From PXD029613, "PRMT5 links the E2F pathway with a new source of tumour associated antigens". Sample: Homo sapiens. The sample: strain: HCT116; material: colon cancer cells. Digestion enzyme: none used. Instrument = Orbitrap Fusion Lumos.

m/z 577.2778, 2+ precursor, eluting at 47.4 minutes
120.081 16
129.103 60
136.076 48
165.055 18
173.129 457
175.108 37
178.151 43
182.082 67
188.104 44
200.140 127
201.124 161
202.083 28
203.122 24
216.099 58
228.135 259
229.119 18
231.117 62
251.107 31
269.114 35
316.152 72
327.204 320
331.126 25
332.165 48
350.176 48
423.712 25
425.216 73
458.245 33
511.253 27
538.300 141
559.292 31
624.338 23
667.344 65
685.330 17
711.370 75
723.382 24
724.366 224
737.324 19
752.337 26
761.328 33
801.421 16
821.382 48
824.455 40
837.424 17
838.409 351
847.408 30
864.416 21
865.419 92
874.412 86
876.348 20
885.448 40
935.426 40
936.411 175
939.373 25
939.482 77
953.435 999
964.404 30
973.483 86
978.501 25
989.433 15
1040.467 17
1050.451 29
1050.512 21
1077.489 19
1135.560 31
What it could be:
* SLDNGELRSY - high, 99%
Elemental formula: C48H76N14O19
Precursor mass error: -0.1 ppm
Matched intensity: 58%
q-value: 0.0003
Source protein: NSFL1 cofactor p47 (NSFL1C, Q9UNZ2)
Residues: 192-201
Neutral mass: 1152.541 Da
Residues the ladder does not order: S1-L2
Marked peaks:
120.081 16 none
129.103 60 none
136.076 48 imm(Y)
165.055 18 none
173.129 457 a2
175.108 37 none
178.151 43 none
182.082 67 y1
188.104 44 none
200.140 127 none
201.124 161 b2
202.083 28 none
203.122 24 none
216.099 58 none
228.135 259 none
229.119 18 int LD
231.117 62 none
251.107 31 y2-H2O
269.114 35 y2
316.152 72 b3
327.204 320 none
331.126 25 none
332.165 48 none
350.176 48 none
423.712 25 none
425.216 73 y3
458.245 33 none
511.253 27 none
538.300 141 y4
559.292 31 none
624.338 23 none
667.344 65 y5
685.330 17 none
711.370 75 none
723.382 24 none
724.366 224 y6
737.324 19 none
752.337 26 none
761.328 33 none
801.421 16 none
821.382 48 y7-NH3
824.455 40 none
837.424 17 none
838.409 351 y7
847.408 30 none
864.416 21 none
865.419 92 none
874.412 86 none
876.348 20 none
885.448 40 b8
935.426 40 y8-H2O
936.411 175 y8-NH3
939.373 25 none
939.482 77 none
953.435 999 y8
964.404 30 none
973.483 86 none
978.501 25 none
989.433 15 none
1040.467 17 none
1050.451 29 none
1050.512 21 none
1077.489 19 none
1135.560 31 none